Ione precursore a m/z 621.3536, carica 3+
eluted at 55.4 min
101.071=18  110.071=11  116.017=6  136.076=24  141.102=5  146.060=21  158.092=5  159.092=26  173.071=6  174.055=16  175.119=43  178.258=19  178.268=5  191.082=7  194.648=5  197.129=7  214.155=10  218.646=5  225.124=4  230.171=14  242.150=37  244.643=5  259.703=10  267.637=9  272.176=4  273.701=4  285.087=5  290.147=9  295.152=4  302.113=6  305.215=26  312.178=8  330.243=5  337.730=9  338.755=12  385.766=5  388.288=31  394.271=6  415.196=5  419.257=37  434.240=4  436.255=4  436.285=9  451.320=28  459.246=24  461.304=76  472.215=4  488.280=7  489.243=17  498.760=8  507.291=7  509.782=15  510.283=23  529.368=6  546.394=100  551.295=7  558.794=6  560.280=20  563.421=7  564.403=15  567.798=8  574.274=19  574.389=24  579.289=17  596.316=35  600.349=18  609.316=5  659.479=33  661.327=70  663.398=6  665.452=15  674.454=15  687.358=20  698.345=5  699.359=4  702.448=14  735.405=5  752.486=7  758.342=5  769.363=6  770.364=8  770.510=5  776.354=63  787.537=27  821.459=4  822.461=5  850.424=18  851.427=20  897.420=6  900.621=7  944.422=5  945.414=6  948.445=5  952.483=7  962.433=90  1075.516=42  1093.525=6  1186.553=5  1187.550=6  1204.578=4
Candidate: IK[TMTpro]LQIWDTAGQER 70%; or IK[TMTpro]IQLWDTAGQER 15%; or IK[TMTpro]LQLWDTAGQER 15%
Observed mass: 1861.039 Da
What each peak is (best match): {"101.071": "Q immonium", "158.092": "y1-17", "159.092": "W immonium", "175.119": "y1", "273.701": "b2^2", "305.215": "intact tag", "330.243": "b3^2", "394.271": "b4^2", "415.196": "y3-17", "472.215": "y4-17", "489.243": "y4", "529.368": "b2-17", "546.394": "b2", "560.280": "y5", "659.479": "b3", "661.327": "y6", "674.454": "internal K[TMTpro]LQ", "758.342": "y7-18", "770.510": "b4-17", "776.354": "y7", "787.537": "b4", "900.621": "b5", "944.422": "y8-18", "945.414": "y8-17", "962.433": "y8", "1075.516": "y9", "1186.553": "y10-17", "1187.550": "y10-17 M+1"}

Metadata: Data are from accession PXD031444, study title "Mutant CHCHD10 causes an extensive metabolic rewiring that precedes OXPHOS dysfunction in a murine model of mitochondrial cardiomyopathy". Sample source (organism): Mus musculus. Sample conditions: material: heart. Digestion: trypsin. Spectra were recorded on Orbitrap Fusion Lumos using HCD fragmentation.